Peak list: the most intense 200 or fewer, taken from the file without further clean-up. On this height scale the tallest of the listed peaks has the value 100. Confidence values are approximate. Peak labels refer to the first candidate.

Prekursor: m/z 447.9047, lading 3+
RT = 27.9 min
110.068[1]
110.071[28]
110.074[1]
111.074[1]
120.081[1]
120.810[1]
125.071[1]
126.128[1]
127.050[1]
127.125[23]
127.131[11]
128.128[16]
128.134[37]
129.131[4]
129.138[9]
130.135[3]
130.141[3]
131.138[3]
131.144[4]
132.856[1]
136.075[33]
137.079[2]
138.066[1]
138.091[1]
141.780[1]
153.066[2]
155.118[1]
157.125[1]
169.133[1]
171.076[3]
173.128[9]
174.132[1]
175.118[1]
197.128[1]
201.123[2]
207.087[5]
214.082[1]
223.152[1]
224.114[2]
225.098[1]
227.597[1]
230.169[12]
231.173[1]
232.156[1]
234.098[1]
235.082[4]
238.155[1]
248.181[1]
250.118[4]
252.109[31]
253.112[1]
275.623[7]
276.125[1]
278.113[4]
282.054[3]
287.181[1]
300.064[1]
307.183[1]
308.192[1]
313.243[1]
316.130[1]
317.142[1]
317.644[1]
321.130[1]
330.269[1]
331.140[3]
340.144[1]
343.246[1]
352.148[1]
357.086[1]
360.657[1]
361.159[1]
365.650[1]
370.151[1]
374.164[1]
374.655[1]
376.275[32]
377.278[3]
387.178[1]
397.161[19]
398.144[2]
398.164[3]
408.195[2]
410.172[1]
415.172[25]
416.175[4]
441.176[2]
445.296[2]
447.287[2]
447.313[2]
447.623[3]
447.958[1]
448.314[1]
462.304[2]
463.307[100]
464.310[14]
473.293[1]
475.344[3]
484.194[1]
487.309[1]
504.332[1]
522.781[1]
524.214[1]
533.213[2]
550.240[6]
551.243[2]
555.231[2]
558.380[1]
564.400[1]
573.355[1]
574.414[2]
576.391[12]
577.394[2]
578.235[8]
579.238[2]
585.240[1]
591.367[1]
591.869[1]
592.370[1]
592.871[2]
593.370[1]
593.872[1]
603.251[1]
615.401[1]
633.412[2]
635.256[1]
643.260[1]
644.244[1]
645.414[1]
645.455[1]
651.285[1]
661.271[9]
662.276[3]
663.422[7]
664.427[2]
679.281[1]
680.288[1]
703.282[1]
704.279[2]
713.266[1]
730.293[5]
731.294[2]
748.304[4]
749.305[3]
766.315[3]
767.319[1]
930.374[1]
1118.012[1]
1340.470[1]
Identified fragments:
m/z 376.28: y1+
m/z 463.31: y2+
m/z 232.16: y2++
m/z 576.39: y3+
m/z 663.42: y4+
m/z 252.11: b2+
m/z 415.17: b3+
m/z 578.24: b4+
m/z 679.28: b5+
m/z 340.14: b5++
m/z 766.32: b6+
m/z 445.30: y2-H2O+
m/z 223.15: y2-H2O++
m/z 558.38: y3-H2O+
m/z 645.41: y4-H2O+
m/z 234.10: b2-H2O+
m/z 235.08: b2-NH3+
m/z 397.16: b3-H2O+
m/z 398.14: b3-NH3+
m/z 661.27: b5-H2O+
m/z 331.14: b5-H2O++
m/z 748.30: b6-H2O+
m/z 374.66: b6-H2O++
m/z 224.11: a2+
m/z 387.18: a3+
m/z 550.24: a4+
m/z 651.29: a5+
m/z 173.13: internal-SI-CO
m/z 201.12: internal-SI
m/z 250.12: internal-NY-CO
m/z 278.11: internal-NY
m/z 352.15: internal-YTS
m/z 441.18: internal-NYY
m/z 110.07: immonium H
m/z 136.08: immonium Y
m/z 230.17: cleaved tag
m/z 126.13: tag reporter
m/z 127.13: tag reporter
m/z 127.13: tag reporter
m/z 128.13: tag reporter
m/z 128.13: tag reporter
m/z 129.13: tag reporter
m/z 129.14: tag reporter
m/z 130.14: tag reporter
m/z 130.14: tag reporter
m/z 131.14: tag reporter
m/z 131.14: tag reporter
m/z 111.07: immonium H isotope
m/z 137.08: immonium Y isotope
m/z 174.13: internal-SI-CO isotope
m/z 231.17: cleaved tag isotope
m/z 253.11: b2+ isotope
m/z 377.28: y1+ isotope
m/z 398.16: b3-H2O+ isotope
m/z 416.18: b3+ isotope
m/z 464.31: y2+ isotope
m/z 551.24: a4+ isotope
m/z 577.39: y3+ isotope
m/z 579.24: b4+ isotope
m/z 662.28: b5-H2O+ isotope
m/z 664.43: y4+ isotope
m/z 680.29: b5+ isotope
m/z 749.31: b6-H2O+ isotope
m/z 767.32: b6+ isotope
ID: HNYYTSISK(tmt) (0.99)
Share of listed intensity explained: 84%
Bond coverage: 7 of 8
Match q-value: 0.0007
From protein: Phosphoglycerate mutase 2 (Pgam2, O70250)
Taxon: Mus musculus
Observed mass: 1340.692 Da
Order taken from the database: H1-N2

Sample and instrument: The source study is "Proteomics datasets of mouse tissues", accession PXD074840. The sample comes from Mus musculus. Experimental condition: strain: C57BL/6N; sex: male and female mixed in TMT set. The peptides come from proteins digested with trypsin. The measurements used Orbitrap Exploris 240 as the mass spectrometer and HCD for fragmentation.